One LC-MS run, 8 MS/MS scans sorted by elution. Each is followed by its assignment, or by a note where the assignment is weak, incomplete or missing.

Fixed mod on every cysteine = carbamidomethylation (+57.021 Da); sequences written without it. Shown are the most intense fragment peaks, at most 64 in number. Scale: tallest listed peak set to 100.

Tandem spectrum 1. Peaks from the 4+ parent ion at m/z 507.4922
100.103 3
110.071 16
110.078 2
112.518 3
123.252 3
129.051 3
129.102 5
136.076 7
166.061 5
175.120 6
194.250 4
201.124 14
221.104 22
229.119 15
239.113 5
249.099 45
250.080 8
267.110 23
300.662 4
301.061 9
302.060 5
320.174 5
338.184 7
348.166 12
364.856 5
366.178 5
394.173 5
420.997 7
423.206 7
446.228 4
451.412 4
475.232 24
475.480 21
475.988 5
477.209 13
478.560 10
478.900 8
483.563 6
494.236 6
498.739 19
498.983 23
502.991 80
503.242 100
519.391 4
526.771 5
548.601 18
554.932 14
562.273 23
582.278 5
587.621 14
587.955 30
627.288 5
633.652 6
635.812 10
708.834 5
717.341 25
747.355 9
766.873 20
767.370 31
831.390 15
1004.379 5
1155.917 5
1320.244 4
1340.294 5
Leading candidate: EHVEVYERTHGQSHYR
Confidence: very high
Error: -0.4 ppm
Explained intensity: 71%
Cleavages seen: 11 of 15
Organism: Homo sapiens
Stretches of unproven order: E7-R8, T9-H10, G11-Q12, S13-H14
Peaks accounted for: immonium H at 110.071, immonium Y at 136.076, y1 at 175.120, int. VE-28 at 201.124, int. VE at 229.119, a2 at 239.113, b2-18 at 249.099, b2 at 267.110, y2-18 at 320.174, y2 at 338.184, b8^3 at 348.166, b3 at 366.178, y15^4 at 475.232, y15^4 M+1 at 475.480, b4-18 at 477.209, y11^3 at 478.560, parent-18^4 at 502.991, parent-17^4 at 503.242, y4 at 562.273, y14^3 at 587.621, y14^3 M+1 at 587.955, y10-17^2 at 627.288, y10^2 at 635.812, y11-17^2 at 708.834, y11^2 at 717.341, y6 at 747.355, y12^2 at 766.873, y12^2 M+1 at 767.370, y13^2 at 831.390

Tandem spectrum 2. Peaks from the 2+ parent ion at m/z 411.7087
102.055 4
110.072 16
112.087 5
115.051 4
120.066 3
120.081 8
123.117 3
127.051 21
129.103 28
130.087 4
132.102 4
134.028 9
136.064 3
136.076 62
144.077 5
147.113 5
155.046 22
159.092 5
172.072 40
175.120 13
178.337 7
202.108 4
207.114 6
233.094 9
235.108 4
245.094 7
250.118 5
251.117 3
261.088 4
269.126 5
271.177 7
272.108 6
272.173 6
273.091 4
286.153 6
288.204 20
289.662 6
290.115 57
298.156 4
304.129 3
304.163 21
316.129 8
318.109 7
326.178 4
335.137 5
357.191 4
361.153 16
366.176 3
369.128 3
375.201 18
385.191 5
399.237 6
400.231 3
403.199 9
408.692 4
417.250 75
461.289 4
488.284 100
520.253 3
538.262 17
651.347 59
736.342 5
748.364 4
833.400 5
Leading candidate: GNYAERI
Confidence: very high
Error: -0.4 ppm
Explained intensity: 56%
Cleavages seen: 5 of 6
Organism: Homo sapiens
Stretches of unproven order: G1-N2
Peaks accounted for: immonium E at 102.055, immonium R-17 at 112.087, y1 at 132.102, immonium Y at 136.076, a2 at 144.077, b2-17 at 155.046, b2 at 172.072, int. YA-28 at 207.114, int. YA at 235.108, y2-17 at 271.177, int. ER at 286.153, y2 at 288.204, b3-17 at 318.109, y5^2 at 326.178, b3 at 335.137, int. AER at 357.191, y3-18 at 399.237, parent-17^2 at 403.199, y3 at 417.250, y4 at 488.284, int. YAER at 520.253, y5 at 651.347, y6-17 at 748.364

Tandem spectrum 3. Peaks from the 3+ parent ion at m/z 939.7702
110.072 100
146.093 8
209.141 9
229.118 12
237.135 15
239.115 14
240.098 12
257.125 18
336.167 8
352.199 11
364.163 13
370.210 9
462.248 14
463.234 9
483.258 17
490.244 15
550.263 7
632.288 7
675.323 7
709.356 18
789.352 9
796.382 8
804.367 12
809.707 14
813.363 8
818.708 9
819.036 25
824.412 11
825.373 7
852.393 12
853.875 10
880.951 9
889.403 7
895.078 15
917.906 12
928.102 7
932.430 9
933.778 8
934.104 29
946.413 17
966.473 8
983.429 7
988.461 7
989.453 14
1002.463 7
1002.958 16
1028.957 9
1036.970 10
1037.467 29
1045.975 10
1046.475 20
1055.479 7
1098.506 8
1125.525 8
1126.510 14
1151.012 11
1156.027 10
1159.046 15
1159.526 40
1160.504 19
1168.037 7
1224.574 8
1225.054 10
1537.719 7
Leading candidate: QQLHGQEQGHHGQEEQGLSPEHVEV
Confidence: high
Error: +0.9 ppm
Explained intensity: 65%
Cleavages seen: 7 of 24
Organism: Homo sapiens
Stretches of unproven order: G5-H11, G12-L18, P20-E21, H22-V25
Peaks accounted for: immonium H at 110.072, int. HV-28 at 209.141, y2-18 at 229.118, int. HV at 237.135, b2-18 at 239.115, b2-17 at 240.098, b2 at 257.125, b3-18 at 352.199, int. PEH at 364.163, b3 at 370.210, int. PEHV at 463.234, y4 at 483.258, b4-17 at 490.244, b11-17^2 at 632.288, b6-17 at 675.323, y6 at 709.356, b14-17^2 at 789.352, y7 at 796.382, b7-17 at 804.367, b15-17^2 at 853.875, b16-17^2 at 917.906, b8-17 at 932.430, parent-18^3 at 933.778, parent-17^3 at 934.104, b17-17^2 at 946.413, b9-18 at 988.461, b9-17 at 989.453, b18-18^2 at 1002.463, b18-17^2 at 1002.958, b19-18^2 at 1045.975, b19-17^2 at 1046.475, b10-18 at 1125.525, b10-17 at 1126.510, y21^2 at 1156.027, b21-17^2 at 1159.526, b21^2 at 1168.037, y14 at 1537.719

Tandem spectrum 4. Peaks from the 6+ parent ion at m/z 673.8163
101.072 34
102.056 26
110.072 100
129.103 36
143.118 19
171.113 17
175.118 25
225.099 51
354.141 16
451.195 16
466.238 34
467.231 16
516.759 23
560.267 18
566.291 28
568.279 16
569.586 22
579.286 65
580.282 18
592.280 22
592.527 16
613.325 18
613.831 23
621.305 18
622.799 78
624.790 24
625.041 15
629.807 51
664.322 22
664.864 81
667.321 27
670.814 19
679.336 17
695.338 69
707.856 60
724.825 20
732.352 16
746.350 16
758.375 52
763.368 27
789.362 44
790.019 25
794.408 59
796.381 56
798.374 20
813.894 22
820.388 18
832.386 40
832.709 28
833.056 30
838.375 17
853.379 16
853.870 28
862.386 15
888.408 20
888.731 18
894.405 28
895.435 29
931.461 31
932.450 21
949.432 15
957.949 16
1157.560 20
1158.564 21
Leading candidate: SHEVYRQQLHGQEQGHHGQEEQGLSPEHVEVYER as its M+1 isotope
Confidence: high
Lower-ranked matches: SHEVYRQQLHGQEQGHHGQEEQ(deam)GLSPEHVEVYER, very low
A deamidated peptide is hard to tell from a heavier isotope of the unmodified one.
Explained intensity: 52%
Cleavages seen: 17 of 33
Organism: Homo sapiens
Stretches of unproven order: S1-H2, V4-Q12, E13-H16, H17-Q19, P26-E27, Y32-E33
Peaks accounted for for the first candidate: immonium Q at 101.072, immonium E at 102.056, immonium H at 110.072, int. GL-28 at 143.118, int. GL at 171.113, y1 at 175.118, b2 at 225.099, b3 at 354.141, int. SPEH at 451.195, y7^2 at 466.238, y3 at 467.231, y4 at 566.291, y9^2 at 579.286, y10^2 at 622.799, parent-17^6 at 670.814, y11^2 at 679.336, y5 at 695.338, y12^2 at 707.856, b12^2 at 732.352, b19^3 at 746.350, y13-17^2 at 763.368, b20^3 at 789.362, y6 at 794.408, b21^3 at 832.386, y7 at 931.461, b16-17^2 at 949.432, b16^2 at 957.949, y9 at 1157.560, y9 M+1 at 1158.564

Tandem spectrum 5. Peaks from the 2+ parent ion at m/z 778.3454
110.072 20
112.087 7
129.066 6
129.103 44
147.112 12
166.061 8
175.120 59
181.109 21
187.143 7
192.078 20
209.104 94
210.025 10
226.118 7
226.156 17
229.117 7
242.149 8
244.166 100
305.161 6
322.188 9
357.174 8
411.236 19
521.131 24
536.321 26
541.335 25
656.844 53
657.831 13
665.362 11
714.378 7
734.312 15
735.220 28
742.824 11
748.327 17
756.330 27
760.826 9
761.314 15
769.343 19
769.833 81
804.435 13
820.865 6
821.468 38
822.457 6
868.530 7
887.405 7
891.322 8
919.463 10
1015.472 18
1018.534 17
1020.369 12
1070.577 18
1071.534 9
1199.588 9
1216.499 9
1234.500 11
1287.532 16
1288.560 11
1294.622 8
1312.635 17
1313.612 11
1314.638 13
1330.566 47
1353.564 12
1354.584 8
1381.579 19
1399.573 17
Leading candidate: unknown

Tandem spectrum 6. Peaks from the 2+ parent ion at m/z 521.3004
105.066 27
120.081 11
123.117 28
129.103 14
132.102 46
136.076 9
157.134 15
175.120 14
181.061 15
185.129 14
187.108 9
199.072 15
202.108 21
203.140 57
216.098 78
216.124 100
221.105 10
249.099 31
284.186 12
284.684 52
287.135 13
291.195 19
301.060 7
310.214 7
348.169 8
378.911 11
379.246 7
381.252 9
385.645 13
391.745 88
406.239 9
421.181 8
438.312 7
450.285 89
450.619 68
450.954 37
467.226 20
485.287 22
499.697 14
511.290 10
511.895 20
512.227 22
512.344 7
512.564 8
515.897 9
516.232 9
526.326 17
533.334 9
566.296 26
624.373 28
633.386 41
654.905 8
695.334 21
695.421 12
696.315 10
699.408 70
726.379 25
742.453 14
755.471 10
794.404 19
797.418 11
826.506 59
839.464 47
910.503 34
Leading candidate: SQADKPVLAI
Confidence: very high
Error: -0.3 ppm
Explained intensity: 27%
Cleavages seen: 6 of 9
Organism: Homo sapiens
Stretches of unproven order: S1-Q2, D4-K5, P6-V7
Peaks accounted for: y1 at 132.102, y2-18 at 185.129, b2-17 at 199.072, y2 at 203.140, b2 at 216.098, b3 at 287.135, int. PVL at 310.214, int. PVLA at 381.252, int. KPVL at 438.312, y5 at 512.344, b7 at 726.379, y7 at 755.471, y8 at 826.506, b8 at 839.464, b9 at 910.503

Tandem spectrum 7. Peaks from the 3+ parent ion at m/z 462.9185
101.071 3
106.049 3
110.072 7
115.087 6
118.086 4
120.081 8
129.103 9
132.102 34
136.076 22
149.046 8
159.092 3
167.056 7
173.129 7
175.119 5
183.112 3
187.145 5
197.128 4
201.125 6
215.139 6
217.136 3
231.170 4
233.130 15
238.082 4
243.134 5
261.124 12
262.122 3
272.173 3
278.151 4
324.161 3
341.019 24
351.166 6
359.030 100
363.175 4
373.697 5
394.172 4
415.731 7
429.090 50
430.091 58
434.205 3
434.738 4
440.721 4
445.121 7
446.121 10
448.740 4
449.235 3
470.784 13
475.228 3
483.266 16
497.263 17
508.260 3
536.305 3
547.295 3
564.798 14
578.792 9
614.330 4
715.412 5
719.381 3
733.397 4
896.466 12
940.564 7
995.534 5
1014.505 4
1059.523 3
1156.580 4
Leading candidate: AGPHKEIYPYVI
Confidence: high
Error: -0.5 ppm
Explained intensity: 20%
Cleavages seen: 6 of 11
Organism: Homo sapiens
Stretches of unproven order: A1-H4, K5-I7
Peaks accounted for: a2 at 101.071, immonium H at 110.072, y1 at 132.102, immonium Y at 136.076, y2 at 231.170, b4 at 363.175, b8^2 at 448.740, b9^2 at 497.263, b10^2 at 578.792, b7 at 733.397, b8 at 896.466, b10 at 1156.580

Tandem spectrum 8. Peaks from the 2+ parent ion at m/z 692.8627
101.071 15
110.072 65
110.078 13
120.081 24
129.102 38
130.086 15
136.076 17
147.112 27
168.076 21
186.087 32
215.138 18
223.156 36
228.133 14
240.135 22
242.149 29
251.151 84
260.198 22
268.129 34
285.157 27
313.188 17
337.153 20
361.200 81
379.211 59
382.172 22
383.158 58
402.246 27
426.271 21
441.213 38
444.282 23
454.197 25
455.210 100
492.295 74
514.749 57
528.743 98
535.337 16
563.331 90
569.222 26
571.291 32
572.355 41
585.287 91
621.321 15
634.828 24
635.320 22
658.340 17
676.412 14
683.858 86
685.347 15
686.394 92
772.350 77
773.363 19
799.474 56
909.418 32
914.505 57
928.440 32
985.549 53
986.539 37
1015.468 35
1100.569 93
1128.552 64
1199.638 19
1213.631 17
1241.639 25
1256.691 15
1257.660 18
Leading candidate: QGVDADINGLRQV
Confidence: very high
Error: +0.1 ppm
Explained intensity: 32%
Cleavages seen: 8 of 12
Organism: Homo sapiens
Stretches of unproven order: Q1-G2, G9-L10, R11-V13
Peaks accounted for: a1 at 101.071, b2-18 at 168.076, b2 at 186.087, y2-18 at 228.133, b3-17 at 268.129, b3 at 285.157, b4-18 at 382.172, b4-17 at 383.158, y3 at 402.246, b5-17 at 454.197, b6-17 at 569.222, y5 at 572.355, parent-18^2 at 683.858, y6 at 686.394, y7 at 799.474, y8 at 914.505, y9 at 985.549, y10 at 1100.569, y11 at 1199.638

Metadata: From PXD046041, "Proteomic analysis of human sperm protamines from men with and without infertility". Sample: Homo sapiens. Experimental condition: material: sperm; extract: acid-extracted protamines, gel bands of protamine 1 and 2. The digestion used trypsin. Run on Orbitrap Fusion Lumos.